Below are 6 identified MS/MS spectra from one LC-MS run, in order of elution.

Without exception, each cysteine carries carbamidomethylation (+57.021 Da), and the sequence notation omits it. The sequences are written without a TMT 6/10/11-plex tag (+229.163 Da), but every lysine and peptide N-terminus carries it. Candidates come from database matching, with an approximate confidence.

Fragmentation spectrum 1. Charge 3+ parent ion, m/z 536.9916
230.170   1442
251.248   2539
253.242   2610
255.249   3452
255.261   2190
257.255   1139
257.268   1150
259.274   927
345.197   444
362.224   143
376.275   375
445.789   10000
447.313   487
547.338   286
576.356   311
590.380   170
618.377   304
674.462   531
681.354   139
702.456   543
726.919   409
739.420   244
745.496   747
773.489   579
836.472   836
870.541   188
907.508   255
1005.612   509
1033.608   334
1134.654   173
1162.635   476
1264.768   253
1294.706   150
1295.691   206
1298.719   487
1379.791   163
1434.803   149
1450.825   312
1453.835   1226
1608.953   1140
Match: DKAPYEAK
Confidence: 0.99
Bonds covered: 7 of 7 | Neutral mass: 1607.953 Da
Ions assigned:
230.170   1442 <cleaved tag>
251.248   2539 <?>
253.242   2610 <?>
255.249   3452 <?>
255.261   2190 <?>
257.255   1139 <?>
257.268   1150 <?>
259.274   927 <?>
345.197   444 <b(1)>
362.224   143 <?>
376.275   375 <y(1)>
445.789   10000 <?>
447.313   487 <y(2)>
547.338   286 <?>
576.356   311 <y(3)>
590.380   170 <?>
618.377   304 <?>
674.462   531 <a(2)>
681.354   139 <?>
702.456   543 <b(2)>
726.919   409 <?>
739.420   244 <y(4)>
745.496   747 <a(3)>
773.489   579 <b(3)>
836.472   836 <y(5)>
870.541   188 <b(4)>
907.508   255 <y(6)>
1005.612   509 <a(5)>
1033.608   334 <b(5)>
1134.654   173 <?>
1162.635   476 <?>
1264.768   253 <y(7)>
1294.706   150 <?>
1295.691   206 <?>
1298.719   487 <?>
1379.791   163 <?>
1434.803   149 <?>
1450.825   312 <?>
1453.835   1226 <?>
1608.953   1140 <p>

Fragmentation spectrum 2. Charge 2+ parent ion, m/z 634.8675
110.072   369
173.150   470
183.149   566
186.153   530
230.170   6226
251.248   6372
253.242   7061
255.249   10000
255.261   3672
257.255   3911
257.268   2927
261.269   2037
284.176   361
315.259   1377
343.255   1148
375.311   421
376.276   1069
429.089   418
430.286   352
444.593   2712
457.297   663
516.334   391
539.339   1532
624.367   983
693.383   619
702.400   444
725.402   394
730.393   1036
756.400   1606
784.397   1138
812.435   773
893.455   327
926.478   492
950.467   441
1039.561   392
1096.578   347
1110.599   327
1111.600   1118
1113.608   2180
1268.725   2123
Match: LNSGEYK
Confidence: 0.90
Bonds covered: 5 of 6 | Neutral mass: 1267.720 Da
Ions assigned:
110.072   369 <?>
173.150   470 <?>
183.149   566 <?>
186.153   530 <?>
230.170   6226 <cleaved tag>
251.248   6372 <?>
253.242   7061 <?>
255.249   10000 <?>
255.261   3672 <?>
257.255   3911 <?>
257.268   2927 <?>
261.269   2037 <?>
284.176   361 <?>
315.259   1377 <a(1)>
343.255   1148 <b(1)>
375.311   421 <?>
376.276   1069 <y(1)>
429.089   418 <?>
430.286   352 <?>
444.593   2712 <?>
457.297   663 <b(2)>
516.334   391 <a(3)>
539.339   1532 <y(2)>
624.367   983 <?>
693.383   619 <?>
702.400   444 <a(5)>
725.402   394 <y(4)>
730.393   1036 <b(5)>
756.400   1606 <?>
784.397   1138 <?>
812.435   773 <y(5)>
893.455   327 <b(6)>
926.478   492 <y(6)>
950.467   441 <?>
1039.561   392 <?>
1096.578   347 <?>
1110.599   327 <?>
1111.600   1118 <?>
1113.608   2180 <?>
1268.725   2123 <p>

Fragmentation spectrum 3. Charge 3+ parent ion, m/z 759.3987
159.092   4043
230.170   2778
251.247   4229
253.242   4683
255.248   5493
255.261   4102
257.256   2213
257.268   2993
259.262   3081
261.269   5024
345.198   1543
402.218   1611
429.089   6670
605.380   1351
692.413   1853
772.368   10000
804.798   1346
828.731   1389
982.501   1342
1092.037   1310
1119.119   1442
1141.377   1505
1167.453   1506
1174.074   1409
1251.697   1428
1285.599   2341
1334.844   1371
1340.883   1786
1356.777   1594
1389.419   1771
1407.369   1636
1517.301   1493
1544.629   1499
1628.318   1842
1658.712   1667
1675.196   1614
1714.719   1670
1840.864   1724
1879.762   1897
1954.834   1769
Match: DGPASDPITSDIWSGTAK
Confidence: 0.90
Bonds covered: 7 of 17 | Neutral mass: 2275.174 Da
Ions assigned:
159.092   4043 <imm(W)>
230.170   2778 <cleaved tag>
251.247   4229 <?>
253.242   4683 <?>
255.248   5493 <?>
255.261   4102 <?>
257.256   2213 <?>
257.268   2993 <?>
259.262   3081 <?>
261.269   5024 <?>
345.198   1543 <b(1)>
402.218   1611 <b(2)>
429.089   6670 <?>
605.380   1351 <y(4)>
692.413   1853 <y(5)>
772.368   10000 <b(6)>
804.798   1346 <?>
828.731   1389 <?>
982.501   1342 <b(8)>
1092.037   1310 <?>
1119.119   1442 <?>
1141.377   1505 <?>
1167.453   1506 <?>
1174.074   1409 <?>
1251.697   1428 <?>
1285.599   2341 <b(11)>
1334.844   1371 <?>
1340.883   1786 <?>
1356.777   1594 <?>
1389.419   1771 <?>
1407.369   1636 <?>
1517.301   1493 <?>
1544.629   1499 <?>
1628.318   1842 <?>
1658.712   1667 <?>
1675.196   1614 <?>
1714.719   1670 <?>
1840.864   1724 <?>
1879.762   1897 <?>
1954.834   1769 <?>

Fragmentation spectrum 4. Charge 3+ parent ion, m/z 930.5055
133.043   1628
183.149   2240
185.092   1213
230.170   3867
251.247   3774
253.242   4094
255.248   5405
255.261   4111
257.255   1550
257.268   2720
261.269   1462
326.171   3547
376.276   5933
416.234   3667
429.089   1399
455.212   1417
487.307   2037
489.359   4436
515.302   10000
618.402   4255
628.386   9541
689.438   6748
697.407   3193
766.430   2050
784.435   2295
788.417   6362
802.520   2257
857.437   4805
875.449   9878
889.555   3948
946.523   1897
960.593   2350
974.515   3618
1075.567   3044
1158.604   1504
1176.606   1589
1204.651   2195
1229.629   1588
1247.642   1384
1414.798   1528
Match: GEVICSVTTAQPLDEASLAELK
Confidence: 0.99
Bonds covered: 18 of 21 | Neutral mass: 2788.495 Da
Ions assigned:
133.043   1628 <imm(C(cam))>
183.149   2240 <?>
185.092   1213 <?>
230.170   3867 <cleaved tag>
251.247   3774 <?>
253.242   4094 <?>
255.248   5405 <?>
255.261   4111 <?>
257.255   1550 <?>
257.268   2720 <?>
261.269   1462 <?>
326.171   3547 <int. PLD>
376.276   5933 <y(1)>
416.234   3667 <b(2)>
429.089   1399 <?>
455.212   1417 <int. PLDE>
487.307   2037 <a(3)>
489.359   4436 <y(2)>
515.302   10000 <b(3)>
618.402   4255 <y(3)>
628.386   9541 <b(4)>
689.438   6748 <y(4)>
697.407   3193 <?>
766.430   2050 <?>
784.435   2295 <?>
788.417   6362 <b(5)>
802.520   2257 <y(5)>
857.437   4805 <b(6)-H2O>
875.449   9878 <b(6)>
889.555   3948 <y(6)>
946.523   1897 <a(7)>
960.593   2350 <y(7)>
974.515   3618 <b(7)>
1075.567   3044 <b(8)>
1158.604   1504 <b(9)-H2O>
1176.606   1589 <b(9)>
1204.651   2195 <y(9)>
1229.629   1588 <b(10)-H2O>
1247.642   1384 <b(10)>
1414.798   1528 <y(11)>

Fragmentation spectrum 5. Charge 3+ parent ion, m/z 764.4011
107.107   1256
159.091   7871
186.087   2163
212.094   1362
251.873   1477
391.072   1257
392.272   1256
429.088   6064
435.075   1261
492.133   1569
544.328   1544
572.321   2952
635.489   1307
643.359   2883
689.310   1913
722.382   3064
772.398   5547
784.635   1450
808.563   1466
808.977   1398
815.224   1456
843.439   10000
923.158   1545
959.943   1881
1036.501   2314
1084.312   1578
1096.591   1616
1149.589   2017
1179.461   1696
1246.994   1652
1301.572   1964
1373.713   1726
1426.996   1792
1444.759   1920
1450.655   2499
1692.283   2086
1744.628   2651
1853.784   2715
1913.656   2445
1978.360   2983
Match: DAGVAEAWLLGQEPYLSSR
Confidence: 0.90
Bonds covered: 7 of 18 | Neutral mass: 2290.181 Da
Ions assigned:
107.107   1256 <?>
159.091   7871 <imm(W)>
186.087   2163 <?>
212.094   1362 <?>
251.873   1477 <?>
391.072   1257 <?>
392.272   1256 <?>
429.088   6064 <?>
435.075   1261 <?>
492.133   1569 <?>
544.328   1544 <a(4)>
572.321   2952 <b(4)>
635.489   1307 <?>
643.359   2883 <b(5)>
689.310   1913 <?>
722.382   3064 <y(6)>
772.398   5547 <b(6)>
784.635   1450 <?>
808.563   1466 <?>
808.977   1398 <?>
815.224   1456 <?>
843.439   10000 <b(7)>
923.158   1545 <?>
959.943   1881 <?>
1036.501   2314 <y(9)>
1084.312   1578 <?>
1096.591   1616 <?>
1149.589   2017 <y(10)>
1179.461   1696 <?>
1246.994   1652 <?>
1301.572   1964 <?>
1373.713   1726 <?>
1426.996   1792 <?>
1444.759   1920 <?>
1450.655   2499 <?>
1692.283   2086 <?>
1744.628   2651 <?>
1853.784   2715 <?>
1913.656   2445 <?>
1978.360   2983 <?>

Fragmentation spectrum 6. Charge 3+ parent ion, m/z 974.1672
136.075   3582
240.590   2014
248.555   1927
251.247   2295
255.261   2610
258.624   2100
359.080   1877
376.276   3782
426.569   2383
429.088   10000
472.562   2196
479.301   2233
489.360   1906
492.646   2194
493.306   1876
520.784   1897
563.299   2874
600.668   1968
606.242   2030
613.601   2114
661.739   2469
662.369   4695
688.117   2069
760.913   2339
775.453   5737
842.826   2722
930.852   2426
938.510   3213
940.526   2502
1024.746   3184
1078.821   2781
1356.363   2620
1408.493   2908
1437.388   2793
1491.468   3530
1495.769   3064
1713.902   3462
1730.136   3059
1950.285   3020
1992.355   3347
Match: GFEVLYMTEPIDEYCVQQLK
Confidence: 0.90
Bonds covered: 6 of 19 | Neutral mass: 2919.480 Da
Ions assigned:
136.075   3582 <imm(Y)>
240.590   2014 <?>
248.555   1927 <?>
251.247   2295 <?>
255.261   2610 <?>
258.624   2100 <?>
359.080   1877 <?>
376.276   3782 <y(1)>
426.569   2383 <?>
429.088   10000 <?>
472.562   2196 <?>
479.301   2233 <?>
489.360   1906 <y(2)>
492.646   2194 <?>
493.306   1876 <?>
520.784   1897 <?>
563.299   2874 <b(3)>
600.668   1968 <?>
606.242   2030 <?>
613.601   2114 <?>
661.739   2469 <?>
662.369   4695 <b(4)>
688.117   2069 <?>
760.913   2339 <?>
775.453   5737 <b(5)>
842.826   2722 <?>
930.852   2426 <?>
938.510   3213 <b(6)>
940.526   2502 <?>
1024.746   3184 <?>
1078.821   2781 <?>
1356.363   2620 <?>
1408.493   2908 <?>
1437.388   2793 <?>
1491.468   3530 <?>
1495.769   3064 <?>
1713.902   3462 <?>
1730.136   3059 <?>
1950.285   3020 <?>
1992.355   3347 <?>

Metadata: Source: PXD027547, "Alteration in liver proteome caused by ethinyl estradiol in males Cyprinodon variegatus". Sample from Cyprinodon variegatus. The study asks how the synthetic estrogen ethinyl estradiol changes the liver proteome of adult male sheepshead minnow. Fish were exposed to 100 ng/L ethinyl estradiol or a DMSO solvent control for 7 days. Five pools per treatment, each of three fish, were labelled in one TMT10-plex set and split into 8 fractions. Recorded for this sample: run type: fraction series; material: liver; sex: male; TMT mix: 5 ethinyl estradiol 100 ng/L pools and 5 solvent control (DMSO) pools; time: 7 days exposure. The proteins had been digested by trypsin. The spectra were recorded on LTQ Orbitrap Elite.